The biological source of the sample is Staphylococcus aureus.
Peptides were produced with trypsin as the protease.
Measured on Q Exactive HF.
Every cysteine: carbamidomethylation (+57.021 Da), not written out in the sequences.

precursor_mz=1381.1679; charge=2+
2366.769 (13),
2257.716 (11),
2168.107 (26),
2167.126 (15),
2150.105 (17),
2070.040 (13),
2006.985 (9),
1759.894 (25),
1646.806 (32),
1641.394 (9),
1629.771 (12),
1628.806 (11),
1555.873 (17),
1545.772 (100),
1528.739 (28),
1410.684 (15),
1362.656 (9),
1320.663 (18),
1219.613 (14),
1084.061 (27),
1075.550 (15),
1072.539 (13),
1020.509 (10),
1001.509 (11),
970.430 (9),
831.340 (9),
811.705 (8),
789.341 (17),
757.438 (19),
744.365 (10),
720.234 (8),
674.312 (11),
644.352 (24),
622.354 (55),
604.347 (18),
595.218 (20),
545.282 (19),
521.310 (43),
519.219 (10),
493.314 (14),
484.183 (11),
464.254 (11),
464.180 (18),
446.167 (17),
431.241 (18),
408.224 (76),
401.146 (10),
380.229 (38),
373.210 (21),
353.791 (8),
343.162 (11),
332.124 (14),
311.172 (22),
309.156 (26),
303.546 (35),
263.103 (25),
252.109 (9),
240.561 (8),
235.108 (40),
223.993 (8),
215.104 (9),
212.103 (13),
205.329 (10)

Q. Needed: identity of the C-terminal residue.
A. Residue: lysine (K).

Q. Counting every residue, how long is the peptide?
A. A total of 24 residues.

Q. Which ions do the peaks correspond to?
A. 431.241 y3 +HFK, 545.282 y4 +N, 644.352 y5 +V, 757.438 y6 +I, 1001.509 y8 +ED, 1072.539 y9 +A, 1219.613 y10 +F, 1320.663 y11 +T, 1545.772 y13 +PQ, 1646.806 y14 +T, 1759.894 y15 +L, 2070.040 y18 +PNV, 2167.126 y19 +P, 1084.061 y19++, 263.103 b2 +DF, 464.180 b4 +SN, 595.218 b5 +M, 1528.739 y13-NH3, 1628.806 y14-H2O, 1629.771 y14-NH3, 2150.105 y19-NH3, 1075.550 y19-NH3++, 332.124 b3-H2O, 446.167 b4-H2O, 235.108 a2, 212.103 int. PN, 252.109 int. NH, 309.156 int. PPN, 311.172 int. PNV, 408.224 int. PPNV, 521.310 int. PPNVL, 622.354 int. PPNVLT, 674.312 int. PQTFAE

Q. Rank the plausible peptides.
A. DFSNMPPNVLTPQTFAEDIVNHFK
Reliability: 99%